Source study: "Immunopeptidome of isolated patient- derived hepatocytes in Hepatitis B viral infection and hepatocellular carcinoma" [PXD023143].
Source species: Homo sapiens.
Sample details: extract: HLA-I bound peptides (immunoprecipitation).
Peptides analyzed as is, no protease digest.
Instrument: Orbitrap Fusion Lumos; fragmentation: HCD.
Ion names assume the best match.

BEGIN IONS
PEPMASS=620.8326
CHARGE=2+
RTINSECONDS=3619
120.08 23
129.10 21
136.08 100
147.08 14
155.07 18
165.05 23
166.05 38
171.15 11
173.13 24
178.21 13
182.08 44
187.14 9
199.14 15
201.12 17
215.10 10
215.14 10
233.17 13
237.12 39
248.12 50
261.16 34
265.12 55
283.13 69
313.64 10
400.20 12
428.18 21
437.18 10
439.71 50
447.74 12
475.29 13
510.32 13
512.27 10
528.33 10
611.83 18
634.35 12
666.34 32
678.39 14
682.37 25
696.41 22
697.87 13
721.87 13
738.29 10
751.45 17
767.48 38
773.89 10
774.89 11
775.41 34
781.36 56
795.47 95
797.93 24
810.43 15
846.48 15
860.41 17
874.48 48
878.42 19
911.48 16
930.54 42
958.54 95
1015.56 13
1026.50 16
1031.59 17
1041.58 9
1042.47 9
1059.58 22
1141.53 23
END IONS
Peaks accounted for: 182.08 -> y1; 283.13 -> y2; 696.41 -> b6; 795.47 -> b7; 958.54 -> b8; 1059.58 -> b9; 265.12 -> y2-H2O; 428.18 -> y3-H2O; 678.39 -> b6-H2O; 767.48 -> a7; 930.54 -> a8; 1031.59 -> a9; 611.83 -> precursor-H2O²⁺; 136.08 -> immonium Y
Proposed sequence: LPRVETVYTY
Chance of being right: 90%
Modified residues: none; Chemical formula: C58H89N13O17; Mass error: +0.6 ppm; Bond coverage: 4 of 9; Protein match: cGMP-dependent 3',5'-cyclic phosphodiesterase (PDE2A, O00408); Taxon: Homo sapiens; Stretches of unproven order: L1-T6